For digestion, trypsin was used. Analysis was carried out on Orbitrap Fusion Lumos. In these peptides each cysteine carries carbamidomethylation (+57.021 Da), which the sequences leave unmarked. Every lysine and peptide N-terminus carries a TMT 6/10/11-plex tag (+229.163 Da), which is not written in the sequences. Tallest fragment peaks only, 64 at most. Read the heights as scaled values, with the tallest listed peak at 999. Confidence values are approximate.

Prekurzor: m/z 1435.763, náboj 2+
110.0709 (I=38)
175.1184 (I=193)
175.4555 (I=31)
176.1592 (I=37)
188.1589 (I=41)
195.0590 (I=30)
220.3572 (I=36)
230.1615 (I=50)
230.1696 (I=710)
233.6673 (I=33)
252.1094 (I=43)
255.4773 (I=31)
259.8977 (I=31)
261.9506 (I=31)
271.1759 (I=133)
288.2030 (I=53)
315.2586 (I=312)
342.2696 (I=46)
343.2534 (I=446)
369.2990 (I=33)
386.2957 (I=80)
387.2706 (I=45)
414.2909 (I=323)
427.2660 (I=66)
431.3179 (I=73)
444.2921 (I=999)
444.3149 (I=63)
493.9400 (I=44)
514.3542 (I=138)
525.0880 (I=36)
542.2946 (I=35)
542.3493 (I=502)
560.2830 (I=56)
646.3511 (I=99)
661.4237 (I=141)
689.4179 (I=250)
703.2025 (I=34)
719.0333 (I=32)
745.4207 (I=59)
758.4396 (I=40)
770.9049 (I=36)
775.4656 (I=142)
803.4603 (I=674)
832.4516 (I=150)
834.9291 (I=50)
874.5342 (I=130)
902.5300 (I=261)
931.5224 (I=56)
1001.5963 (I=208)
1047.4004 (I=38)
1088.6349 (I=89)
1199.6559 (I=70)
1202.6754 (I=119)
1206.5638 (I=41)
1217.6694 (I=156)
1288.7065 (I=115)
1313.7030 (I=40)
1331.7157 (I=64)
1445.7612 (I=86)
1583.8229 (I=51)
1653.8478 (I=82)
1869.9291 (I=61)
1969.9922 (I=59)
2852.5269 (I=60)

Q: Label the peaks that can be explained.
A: 175.1184 is y1 +R, 288.2030 is y2 +I, 387.2706 is y3 +V, 444.2921 is y4 +G, 646.3511 is y6 +SD, 745.4207 is y7 +V, 832.4516 is y8 +S, 931.5224 is y9 +V, 1202.6754 is y12 +GTI, 1331.7157 is y13 +E, 1445.7612 is y14 +N, 1653.8478 is y16 +AH, 1869.9291 is y18 +SE, 343.2534 is b1 +I, 414.2909 is b2 +A, 542.3493 is b3 +Q, 689.4179 is b4 +F, 803.4603 is b5 +N, 902.5300 is b6 +V, 1001.5963 is b7 +V, 1088.6349 is b8 +S, 1217.6694 is b9 +E, 1288.7065 is b10 +A, 834.9291 is b13++ +HNE, 271.1759 is y2-NH3, 427.2660 is y4-NH3, 542.2946 is y5-NH3, 1313.7030 is y13-H2O, 1199.6559 is b9-H2O, 315.2586 is a1, 386.2957 is a2, 514.3542 is a3, 661.4237 is a4, 775.4656 is a5, 874.5342 is a6, 252.1094 is internal-HN, 110.0709 is imm(H), 230.1696 is whole tag

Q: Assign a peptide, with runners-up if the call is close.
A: IAQFNVVSEAHNEGTIVSVSDGVIR
Probability correct: 0.99
Close rivals: none in contention

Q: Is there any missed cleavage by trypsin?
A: No, none.